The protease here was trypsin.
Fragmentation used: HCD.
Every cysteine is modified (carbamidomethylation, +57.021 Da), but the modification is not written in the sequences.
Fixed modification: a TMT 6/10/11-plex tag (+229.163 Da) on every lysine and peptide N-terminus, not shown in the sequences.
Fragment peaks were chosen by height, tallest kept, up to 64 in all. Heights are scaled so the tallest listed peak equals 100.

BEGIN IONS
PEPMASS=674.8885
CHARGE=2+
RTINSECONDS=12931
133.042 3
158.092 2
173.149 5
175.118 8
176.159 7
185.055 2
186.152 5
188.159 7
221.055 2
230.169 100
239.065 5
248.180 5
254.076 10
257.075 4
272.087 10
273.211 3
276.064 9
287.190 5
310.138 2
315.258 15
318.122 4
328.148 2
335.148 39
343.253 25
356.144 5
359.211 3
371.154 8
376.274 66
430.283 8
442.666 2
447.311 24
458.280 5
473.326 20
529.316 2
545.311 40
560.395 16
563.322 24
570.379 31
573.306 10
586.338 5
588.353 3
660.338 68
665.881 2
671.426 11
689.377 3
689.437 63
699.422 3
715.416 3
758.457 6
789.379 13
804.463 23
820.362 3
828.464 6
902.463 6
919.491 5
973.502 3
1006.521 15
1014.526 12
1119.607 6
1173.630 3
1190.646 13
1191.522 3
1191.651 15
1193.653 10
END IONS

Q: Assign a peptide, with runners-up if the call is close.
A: LSDDEIAK 99%

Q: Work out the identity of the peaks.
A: {"230.169": "intact tag", "315.258": "a(1)", "343.253": "b(1)", "376.274": "y(1)", "430.283": "b(2)", "447.311": "y(2)", "545.311": "b(3)", "560.395": "y(3)", "660.338": "b(4)", "665.881": "p-H2O(2+)", "671.426": "y(4)-H2O", "689.437": "y(4)", "789.379": "b(5)", "804.463": "y(5)", "902.463": "b(6)", "919.491": "y(6)", "973.502": "b(7)", "1006.521": "y(7)"}

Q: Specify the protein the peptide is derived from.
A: isocitrate lyase (CHLRE_06g282800v5, A8J244), residues 311 to 318.

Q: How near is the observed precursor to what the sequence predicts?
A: The calculated value is m/z 674.8898, and the resulting error is -2.0 ppm.

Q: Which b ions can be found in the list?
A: b1, b2, b3, b4, b5, b6 and b7.